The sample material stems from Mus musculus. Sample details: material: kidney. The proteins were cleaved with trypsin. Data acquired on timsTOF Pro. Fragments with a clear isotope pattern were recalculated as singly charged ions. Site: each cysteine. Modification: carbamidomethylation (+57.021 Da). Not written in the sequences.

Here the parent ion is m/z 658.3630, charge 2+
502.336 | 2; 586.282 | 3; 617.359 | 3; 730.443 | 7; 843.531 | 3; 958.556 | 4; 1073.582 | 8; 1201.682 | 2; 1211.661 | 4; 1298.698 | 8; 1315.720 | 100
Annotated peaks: 502.34 -> y3, 617.36 -> y4, 730.44 -> y5, 843.53 -> y6, 958.56 -> y7, 1073.58 -> y8, 1201.68 -> y9, 586.28 -> b5, 1315.72 -> precursor
Peptide: NKDDIIDLK(+86.04)R
How sure: good
PTMs: hydroxyisobutyrylation on K9; Mass error: -2.2 ppm; Backbone bonds with an ion: 7 of 9; Taxon: Mus musculus; Observed mass: 1314.711 Da; Order taken from the database: L8-R10